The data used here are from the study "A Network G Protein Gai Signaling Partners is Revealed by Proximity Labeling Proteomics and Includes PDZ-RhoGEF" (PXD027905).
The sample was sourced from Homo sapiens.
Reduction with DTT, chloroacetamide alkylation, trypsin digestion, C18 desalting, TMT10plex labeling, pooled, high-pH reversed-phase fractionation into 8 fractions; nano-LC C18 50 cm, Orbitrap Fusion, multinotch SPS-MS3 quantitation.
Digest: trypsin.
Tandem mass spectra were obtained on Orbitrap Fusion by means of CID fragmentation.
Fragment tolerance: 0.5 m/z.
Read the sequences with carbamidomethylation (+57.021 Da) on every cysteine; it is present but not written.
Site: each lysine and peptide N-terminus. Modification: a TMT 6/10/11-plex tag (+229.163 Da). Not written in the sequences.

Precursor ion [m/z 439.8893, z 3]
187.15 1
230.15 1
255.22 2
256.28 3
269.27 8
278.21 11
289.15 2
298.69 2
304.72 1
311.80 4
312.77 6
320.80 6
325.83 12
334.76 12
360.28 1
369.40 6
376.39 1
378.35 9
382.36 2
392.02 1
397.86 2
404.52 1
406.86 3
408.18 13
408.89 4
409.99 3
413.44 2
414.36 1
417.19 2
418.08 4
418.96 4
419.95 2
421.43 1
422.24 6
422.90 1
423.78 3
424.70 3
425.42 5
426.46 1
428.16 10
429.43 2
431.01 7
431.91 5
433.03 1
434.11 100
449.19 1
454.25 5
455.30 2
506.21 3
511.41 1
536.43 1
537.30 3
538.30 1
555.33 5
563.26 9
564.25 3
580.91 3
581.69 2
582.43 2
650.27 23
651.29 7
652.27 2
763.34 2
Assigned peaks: 278.21 (b3^2+); 325.83 (y7^2+); 334.76 (b4^2+ or y10^3+); 378.35 (b5^2+); 382.36 (y8^2+); 406.86 (b6^2+); 434.11 (precursor-H2O^3+); 454.25 (b2); 455.30 (b2 isotope); 506.21 (y5); 537.30 (b3-H2O); 555.33 (b3); 563.26 (y6); 564.25 (y6 isotope); 650.27 (y7); 651.29 (y7 isotope)
Leading candidate: SHTLSGGCGGR
Certainty: 0.99
Modifications: only the fixed ones
Molecular formula: C49[13C]4H89N18[15N]O18S
Monoisotopic mass: 1316.6458 Da
Neutral mass: 1316.646 Da
Stretches of unproven order: S1-H2, G7-R11